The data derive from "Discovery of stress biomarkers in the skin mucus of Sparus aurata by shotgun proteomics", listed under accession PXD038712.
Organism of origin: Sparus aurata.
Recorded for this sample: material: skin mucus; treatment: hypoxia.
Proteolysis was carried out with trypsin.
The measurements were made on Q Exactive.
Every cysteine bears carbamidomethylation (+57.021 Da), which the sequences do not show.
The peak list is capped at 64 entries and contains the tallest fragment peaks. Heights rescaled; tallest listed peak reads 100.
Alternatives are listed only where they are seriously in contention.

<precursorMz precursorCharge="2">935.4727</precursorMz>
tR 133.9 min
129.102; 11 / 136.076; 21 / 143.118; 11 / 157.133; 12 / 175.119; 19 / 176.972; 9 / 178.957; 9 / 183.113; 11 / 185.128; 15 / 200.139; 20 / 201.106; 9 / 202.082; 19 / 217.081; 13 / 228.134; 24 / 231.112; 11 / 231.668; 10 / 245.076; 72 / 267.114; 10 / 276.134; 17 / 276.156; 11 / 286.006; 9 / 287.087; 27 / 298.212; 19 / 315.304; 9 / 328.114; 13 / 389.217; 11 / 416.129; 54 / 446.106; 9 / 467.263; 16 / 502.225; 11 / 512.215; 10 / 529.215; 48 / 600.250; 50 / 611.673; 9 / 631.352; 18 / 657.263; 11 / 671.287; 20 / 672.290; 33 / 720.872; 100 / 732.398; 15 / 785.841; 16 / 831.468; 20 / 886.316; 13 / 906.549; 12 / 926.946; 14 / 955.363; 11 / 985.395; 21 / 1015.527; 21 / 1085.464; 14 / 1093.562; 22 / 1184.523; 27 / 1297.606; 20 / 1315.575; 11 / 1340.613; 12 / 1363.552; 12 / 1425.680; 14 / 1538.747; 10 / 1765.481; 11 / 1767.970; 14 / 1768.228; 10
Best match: LALFQLGTFQQDMTEK [90%]
Formula: C84H132N20O26S
Mass error: -1.8 ppm
Share of listed intensity explained: 10%
From protein: RRM domain-containing protein (A0A671UMH3)
Residues: 330-345
Protein's organism: Sparus aurata
Fragment matches:
  129.102 y1-H2O
  157.133 a2
  185.128 b2
  276.156 y2
  298.212 b3
  1184.523 y10
  1297.606 y11